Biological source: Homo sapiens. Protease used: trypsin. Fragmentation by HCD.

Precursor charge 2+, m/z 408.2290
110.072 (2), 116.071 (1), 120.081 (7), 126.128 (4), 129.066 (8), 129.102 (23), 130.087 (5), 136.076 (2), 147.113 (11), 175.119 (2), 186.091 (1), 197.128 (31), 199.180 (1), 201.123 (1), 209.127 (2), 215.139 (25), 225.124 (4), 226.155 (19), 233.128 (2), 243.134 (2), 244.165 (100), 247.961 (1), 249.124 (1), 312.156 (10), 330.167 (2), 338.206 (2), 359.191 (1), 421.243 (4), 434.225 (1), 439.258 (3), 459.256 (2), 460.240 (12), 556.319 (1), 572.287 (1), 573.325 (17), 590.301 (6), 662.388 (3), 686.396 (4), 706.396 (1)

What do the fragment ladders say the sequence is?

From precursor m/z 408.2290 and charge 2+, the neutral mass comes to 814.443 Da.

For the y series, read from the C-terminus and start from water plus a proton (19.018):
y1 147.113: +128.095 = K
y2 244.165: +97.052 = P
y3 359.191: +115.026 = perhaps D
y4 460.240: +101.049 = T
y5 573.325: +113.085 = L/I
From the final y ion to the full peptide (MH+): 242.13 = tentatively E + L/I, or K + N, order unknown

For the b series, read from the N-terminus and start from a proton (1.007):
b2 243.134: +242.127 = tentatively E + L/I, or K + N, order unknown
b(n) 572.287: +329.153 = an unassigned stretch
Beyond the last b ion, up to the whole peptide (MH+, less water): 225.15 = tentatively K + P, order unknown

Combined: (242.127 Da)LT(115.026 Da)PK. These steps give only the mass of each gap. L = Leu or Ile.

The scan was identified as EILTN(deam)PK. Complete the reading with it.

242.127 Da is EI, whose residues add up to 242.127.
115.026 Da is N(deam), whose residues add up to 115.027.
The peptide's calculated mass is 814.444 Da.

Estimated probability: 99%
Peak annotations:
129.10	y1-H2O
130.09	y1-NH3
147.11	y1
215.14	a2
225.12	b2-H2O
226.16	y2-H2O
243.13	b2
244.17	y2
312.16	internal-LTN(deam)-H2O
330.17	internal-LTN(deam)
338.21	b3-H2O
359.19	y3
439.26	b4-H2O
460.24	y4
572.29	b5
573.33	y5